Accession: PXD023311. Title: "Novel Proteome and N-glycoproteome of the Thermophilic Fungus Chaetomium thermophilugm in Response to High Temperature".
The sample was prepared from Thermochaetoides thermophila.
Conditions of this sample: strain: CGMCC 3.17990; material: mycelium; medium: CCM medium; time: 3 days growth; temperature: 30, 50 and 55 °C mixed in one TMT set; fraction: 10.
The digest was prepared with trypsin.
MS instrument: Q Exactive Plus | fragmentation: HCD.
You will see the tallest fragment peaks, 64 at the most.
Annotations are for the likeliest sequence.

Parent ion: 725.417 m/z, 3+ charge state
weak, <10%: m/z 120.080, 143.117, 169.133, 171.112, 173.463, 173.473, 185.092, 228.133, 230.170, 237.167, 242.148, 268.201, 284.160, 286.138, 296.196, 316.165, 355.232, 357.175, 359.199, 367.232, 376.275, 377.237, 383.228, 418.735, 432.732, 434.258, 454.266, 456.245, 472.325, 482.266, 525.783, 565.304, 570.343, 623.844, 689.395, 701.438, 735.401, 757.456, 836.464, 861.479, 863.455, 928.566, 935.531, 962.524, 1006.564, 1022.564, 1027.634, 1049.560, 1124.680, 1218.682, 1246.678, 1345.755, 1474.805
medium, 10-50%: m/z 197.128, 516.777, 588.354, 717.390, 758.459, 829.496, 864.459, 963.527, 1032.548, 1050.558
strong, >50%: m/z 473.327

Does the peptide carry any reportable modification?
Yes. Mods: a TMT 6/10/11-plex tag on the N-terminus and a TMT 6/10/11-plex tag on K16.

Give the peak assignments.
y1 at 376.275, y2 at 473.327, y2^2 at 237.167, y3 at 588.354, y4 at 701.438, y5 at 758.459, y6 at 829.496, y7 at 928.566, y8 at 1027.634, y9 at 1124.680, b1 at 377.237, b2 at 434.258, b4 at 717.390, b5 at 864.459, b6 at 963.527, b7 at 1050.558, b9 at 1246.678, b10 at 1345.755, y3-18 at 570.343, b7-18 at 1032.548, a4 at 689.395, a5 at 836.464, a6 at 935.531, a7 at 1022.564, a9 at 1218.682, int. VA-28 at 143.117, int. PV-28 at 169.133, int. VA at 171.112, int. SP at 185.092, int. PV at 197.128, int. VAG at 228.133, int. AGL at 242.148, int. VSP at 284.160, int. GLD at 286.138, int. PVV at 296.196, int. AGLD at 357.175, int. PVVA at 367.232, int. VSPV at 383.228, immonium F at 120.080, whole tag at 230.170

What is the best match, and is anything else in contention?
  [TMT6plex]-FGPWFVSPVVAGLDPK[TMT6plex] (99%)

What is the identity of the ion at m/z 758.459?
The peak at m/z 758.459 is assigned to y5, which represents the last 5 residues (GLDPK), charge 1+.

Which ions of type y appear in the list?
y1, y2, y3, y4, y5, y6, y7, y8 and y9.

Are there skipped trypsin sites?
The peptide contains none.

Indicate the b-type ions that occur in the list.
b1, b2, b4, b5, b6, b7, b9 and b10.